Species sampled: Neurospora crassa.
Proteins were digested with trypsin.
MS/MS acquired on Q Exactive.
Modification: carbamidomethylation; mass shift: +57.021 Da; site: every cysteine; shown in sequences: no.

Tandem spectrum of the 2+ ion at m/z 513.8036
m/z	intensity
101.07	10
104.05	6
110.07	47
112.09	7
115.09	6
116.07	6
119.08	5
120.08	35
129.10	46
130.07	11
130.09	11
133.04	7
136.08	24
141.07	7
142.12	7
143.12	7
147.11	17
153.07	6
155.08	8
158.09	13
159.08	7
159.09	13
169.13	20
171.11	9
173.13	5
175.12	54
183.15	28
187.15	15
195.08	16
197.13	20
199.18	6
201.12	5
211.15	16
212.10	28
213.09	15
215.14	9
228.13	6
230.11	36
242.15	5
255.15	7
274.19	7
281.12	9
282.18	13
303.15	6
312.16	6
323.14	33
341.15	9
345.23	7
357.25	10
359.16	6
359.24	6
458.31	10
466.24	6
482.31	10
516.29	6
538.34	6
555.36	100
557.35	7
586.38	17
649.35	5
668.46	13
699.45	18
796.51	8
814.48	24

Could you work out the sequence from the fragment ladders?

Precursor neutral mass is 1025.593 Da (m/z 513.8036, charge state 2+).

y ions read from the C-terminal end; the starting point is water plus a proton (19.018):
y1 175.12: +156.10 = R
y2 274.19: +99.07 = V
y3 345.23: +71.04 = A
y4 458.31: +113.08 = L/I
y5 555.36: +97.05 = P
y6 668.46: +113.10 = L/I
y7 796.51: +128.05 = Q
Going from the last y ion to the whole peptide (MH+): 230.09 = maybe E + T, or M + V; order not shown

From these steps alone: {230.09}QLPLAVR. Each L may be isoleucine.

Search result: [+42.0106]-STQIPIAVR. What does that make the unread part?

- [+42.0106]-ST: calculated 230.090, observed 230.09
The peptide's calculated mass is 1025.587 Da.

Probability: 0.99
Marked peaks: y1 at 175.12; y2 at 274.19; y3 at 345.23; y4 at 458.31; y5 at 555.36; y6 at 668.46; y7 at 796.51; b3 at 359.16; y1-NH3 at 158.09; y5-NH3 at 538.34; b2-H2O at 213.09; b3-H2O at 341.15; PIA internal at 282.18; Q immonium at 101.07; R-NH3 immonium at 112.09